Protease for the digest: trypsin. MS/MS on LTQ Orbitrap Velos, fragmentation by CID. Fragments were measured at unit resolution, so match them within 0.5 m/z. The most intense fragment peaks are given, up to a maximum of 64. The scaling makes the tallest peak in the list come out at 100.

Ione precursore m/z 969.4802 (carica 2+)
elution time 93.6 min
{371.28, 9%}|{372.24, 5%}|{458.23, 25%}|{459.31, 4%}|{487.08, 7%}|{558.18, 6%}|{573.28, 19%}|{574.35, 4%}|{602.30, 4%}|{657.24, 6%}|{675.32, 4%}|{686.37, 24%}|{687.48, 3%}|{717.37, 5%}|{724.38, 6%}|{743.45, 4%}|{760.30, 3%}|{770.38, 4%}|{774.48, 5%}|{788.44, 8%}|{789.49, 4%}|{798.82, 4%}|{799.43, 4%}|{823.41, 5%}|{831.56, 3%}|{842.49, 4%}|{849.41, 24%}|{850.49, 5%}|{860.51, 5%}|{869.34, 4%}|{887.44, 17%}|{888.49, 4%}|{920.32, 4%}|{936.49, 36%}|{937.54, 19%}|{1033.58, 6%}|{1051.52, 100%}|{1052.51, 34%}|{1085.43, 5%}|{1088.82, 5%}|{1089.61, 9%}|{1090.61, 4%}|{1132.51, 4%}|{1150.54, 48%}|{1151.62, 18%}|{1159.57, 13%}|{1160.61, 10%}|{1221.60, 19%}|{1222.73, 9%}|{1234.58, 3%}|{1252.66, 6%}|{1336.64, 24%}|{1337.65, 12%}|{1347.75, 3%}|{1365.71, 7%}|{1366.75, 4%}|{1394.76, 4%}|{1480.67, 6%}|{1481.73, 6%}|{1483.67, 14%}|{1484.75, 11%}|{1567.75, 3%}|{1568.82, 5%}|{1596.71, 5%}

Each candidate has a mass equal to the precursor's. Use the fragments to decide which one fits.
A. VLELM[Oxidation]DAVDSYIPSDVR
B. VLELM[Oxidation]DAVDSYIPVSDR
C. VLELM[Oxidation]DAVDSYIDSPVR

The answer is C.

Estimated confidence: very strong, 99%
Annotated peaks:
mz,ion
371.28,y3
458.23,y4
573.28,y5
686.37,y6
849.41,y7
936.49,y8
1051.52,y9
1150.54,y10
1221.60,y11
1336.64,y12
1483.67,y13
1596.71,y14
798.82,y14(2+)
602.30,b5
717.37,b6
788.44,b7
887.44,b8
1089.61,b10
1252.66,b11
1365.71,b12
1480.67,b13
1567.75,b14
1033.58,y9-H2O
1132.51,y10-H2O
770.38,b7-H2O
1234.58,b11-H2O
1347.75,b12-H2O
760.30,a7
459.31,y4 M+1
687.48,y6 M+1
789.49,b7 M+1
850.49,y7 M+1
888.49,b8 M+1
937.54,y8 M+1
1052.51,y9 M+1
1090.61,b10 M+1
1151.62,y10 M+1
1222.73,y11 M+1
1337.65,y12 M+1
1366.75,b12 M+1
1481.73,b13 M+1
1484.75,y13 M+1